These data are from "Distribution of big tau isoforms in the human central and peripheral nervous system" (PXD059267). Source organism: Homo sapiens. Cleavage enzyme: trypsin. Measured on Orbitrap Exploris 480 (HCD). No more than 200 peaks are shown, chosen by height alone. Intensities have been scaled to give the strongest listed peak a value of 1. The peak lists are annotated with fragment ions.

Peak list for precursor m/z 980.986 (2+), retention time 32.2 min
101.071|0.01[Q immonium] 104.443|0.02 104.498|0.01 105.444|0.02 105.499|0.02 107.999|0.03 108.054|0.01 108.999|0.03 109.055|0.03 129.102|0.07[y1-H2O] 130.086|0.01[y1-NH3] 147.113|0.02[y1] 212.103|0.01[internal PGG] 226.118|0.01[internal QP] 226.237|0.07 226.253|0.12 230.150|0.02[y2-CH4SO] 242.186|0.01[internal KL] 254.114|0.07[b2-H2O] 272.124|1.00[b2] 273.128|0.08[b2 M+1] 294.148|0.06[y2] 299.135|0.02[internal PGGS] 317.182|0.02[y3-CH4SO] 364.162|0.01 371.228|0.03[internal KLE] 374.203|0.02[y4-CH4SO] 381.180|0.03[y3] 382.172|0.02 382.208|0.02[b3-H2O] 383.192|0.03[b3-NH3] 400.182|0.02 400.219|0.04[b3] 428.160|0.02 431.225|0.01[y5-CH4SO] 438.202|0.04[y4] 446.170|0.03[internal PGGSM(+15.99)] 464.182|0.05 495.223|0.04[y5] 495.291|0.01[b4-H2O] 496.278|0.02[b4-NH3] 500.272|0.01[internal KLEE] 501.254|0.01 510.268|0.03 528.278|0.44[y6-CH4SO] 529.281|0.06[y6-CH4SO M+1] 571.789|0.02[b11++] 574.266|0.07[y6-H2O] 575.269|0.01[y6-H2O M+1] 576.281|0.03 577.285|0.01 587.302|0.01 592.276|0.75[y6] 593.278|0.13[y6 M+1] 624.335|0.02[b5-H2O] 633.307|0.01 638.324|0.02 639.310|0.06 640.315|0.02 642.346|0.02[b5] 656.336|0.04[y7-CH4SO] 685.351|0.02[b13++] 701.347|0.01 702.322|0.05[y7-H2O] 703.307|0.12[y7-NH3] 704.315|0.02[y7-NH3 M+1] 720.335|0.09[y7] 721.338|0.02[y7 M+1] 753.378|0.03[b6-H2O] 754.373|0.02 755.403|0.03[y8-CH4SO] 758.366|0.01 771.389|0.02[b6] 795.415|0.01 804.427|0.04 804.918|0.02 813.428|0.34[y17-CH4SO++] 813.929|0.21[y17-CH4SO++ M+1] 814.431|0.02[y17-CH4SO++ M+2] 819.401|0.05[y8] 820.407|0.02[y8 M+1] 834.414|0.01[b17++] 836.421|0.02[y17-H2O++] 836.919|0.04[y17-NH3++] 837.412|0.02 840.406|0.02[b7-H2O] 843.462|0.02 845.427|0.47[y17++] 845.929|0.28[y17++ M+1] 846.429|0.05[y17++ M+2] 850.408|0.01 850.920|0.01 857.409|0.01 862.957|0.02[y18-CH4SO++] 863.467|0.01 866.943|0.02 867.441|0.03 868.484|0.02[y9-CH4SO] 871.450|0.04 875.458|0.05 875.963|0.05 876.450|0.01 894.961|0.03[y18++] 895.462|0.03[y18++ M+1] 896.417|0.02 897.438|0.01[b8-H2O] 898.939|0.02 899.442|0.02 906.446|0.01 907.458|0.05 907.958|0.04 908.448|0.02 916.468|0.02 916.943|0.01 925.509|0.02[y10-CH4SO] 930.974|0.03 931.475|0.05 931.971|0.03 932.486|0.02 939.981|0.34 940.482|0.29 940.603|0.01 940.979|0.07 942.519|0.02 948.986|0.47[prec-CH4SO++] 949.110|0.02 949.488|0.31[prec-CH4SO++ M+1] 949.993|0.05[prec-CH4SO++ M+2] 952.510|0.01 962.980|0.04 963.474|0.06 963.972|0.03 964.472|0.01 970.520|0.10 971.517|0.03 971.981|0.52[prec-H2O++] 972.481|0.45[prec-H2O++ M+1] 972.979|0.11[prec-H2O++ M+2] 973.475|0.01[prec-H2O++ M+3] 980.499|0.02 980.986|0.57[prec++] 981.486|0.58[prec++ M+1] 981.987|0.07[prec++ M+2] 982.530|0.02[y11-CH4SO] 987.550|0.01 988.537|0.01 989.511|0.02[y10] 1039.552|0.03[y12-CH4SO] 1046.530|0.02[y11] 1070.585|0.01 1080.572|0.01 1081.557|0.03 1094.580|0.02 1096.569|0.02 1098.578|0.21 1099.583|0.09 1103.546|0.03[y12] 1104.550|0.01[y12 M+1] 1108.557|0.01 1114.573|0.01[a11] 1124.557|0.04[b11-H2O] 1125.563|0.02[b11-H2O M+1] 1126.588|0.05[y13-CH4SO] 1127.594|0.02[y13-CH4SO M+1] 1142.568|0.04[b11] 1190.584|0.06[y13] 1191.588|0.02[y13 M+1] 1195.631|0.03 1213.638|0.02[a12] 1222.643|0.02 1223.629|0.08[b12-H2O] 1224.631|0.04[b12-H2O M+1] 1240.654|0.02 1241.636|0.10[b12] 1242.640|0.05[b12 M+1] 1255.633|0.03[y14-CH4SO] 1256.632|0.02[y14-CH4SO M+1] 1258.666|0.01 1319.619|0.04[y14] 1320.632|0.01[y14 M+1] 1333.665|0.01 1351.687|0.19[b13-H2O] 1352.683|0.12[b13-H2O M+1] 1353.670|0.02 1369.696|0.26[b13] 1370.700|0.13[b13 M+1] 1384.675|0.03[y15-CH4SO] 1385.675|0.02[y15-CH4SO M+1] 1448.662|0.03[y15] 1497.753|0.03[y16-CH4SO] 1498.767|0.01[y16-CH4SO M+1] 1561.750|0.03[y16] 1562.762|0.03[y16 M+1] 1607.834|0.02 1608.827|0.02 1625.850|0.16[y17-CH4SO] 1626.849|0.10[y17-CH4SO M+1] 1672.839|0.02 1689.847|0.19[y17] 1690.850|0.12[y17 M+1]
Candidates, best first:
#1 (+43.01)-EVKLEESGGGLVQPGGSM(+15.99)K, probability 70%
Measured neutral mass: 1959.957 Da